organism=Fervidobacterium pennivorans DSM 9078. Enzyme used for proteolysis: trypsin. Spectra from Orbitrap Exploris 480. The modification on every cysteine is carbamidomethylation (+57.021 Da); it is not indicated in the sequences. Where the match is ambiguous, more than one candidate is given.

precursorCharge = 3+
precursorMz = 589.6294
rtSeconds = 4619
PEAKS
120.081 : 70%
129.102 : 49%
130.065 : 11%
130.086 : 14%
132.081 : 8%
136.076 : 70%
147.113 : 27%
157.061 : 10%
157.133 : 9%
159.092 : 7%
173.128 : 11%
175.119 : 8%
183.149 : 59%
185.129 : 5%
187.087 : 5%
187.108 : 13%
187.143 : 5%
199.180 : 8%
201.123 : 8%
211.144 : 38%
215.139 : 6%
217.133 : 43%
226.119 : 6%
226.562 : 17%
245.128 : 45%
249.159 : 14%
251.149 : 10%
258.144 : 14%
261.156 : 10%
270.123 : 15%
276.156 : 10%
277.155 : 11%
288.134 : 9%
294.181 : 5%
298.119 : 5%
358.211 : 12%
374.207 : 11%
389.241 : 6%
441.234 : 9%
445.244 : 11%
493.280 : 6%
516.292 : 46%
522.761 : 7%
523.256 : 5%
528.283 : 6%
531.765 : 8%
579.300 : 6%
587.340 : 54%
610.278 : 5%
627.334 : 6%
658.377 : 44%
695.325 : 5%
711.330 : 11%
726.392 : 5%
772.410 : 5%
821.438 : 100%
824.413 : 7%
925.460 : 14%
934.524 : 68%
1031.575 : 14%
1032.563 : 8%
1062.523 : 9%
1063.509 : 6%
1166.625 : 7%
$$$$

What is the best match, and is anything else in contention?
EWYIIHTITGYENK
Reliability: high

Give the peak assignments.
imm. Y (136.076), y_1-H2O (129.102), y_1 (147.113), y_8 (925.460), y_1-NH3 (130.086), y_6 (711.330), y_2 (261.156), a_2 (288.134), y_9 (1062.523), y_9(2+) (531.765), y_9-H2O(2+) (522.761), imm. W (159.092), y_7 (824.413), b_9(2+) (579.300), b_2-H2O (298.119), y_3-NH3(2+) (187.087), y_5 (610.278), y_9-NH3(2+) (523.256)

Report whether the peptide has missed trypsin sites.
The peptide contains none.

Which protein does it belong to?
Transcription termination/antitermination protein NusG (nusG, H9UCM8), residues 4 to 17.

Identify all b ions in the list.
b9.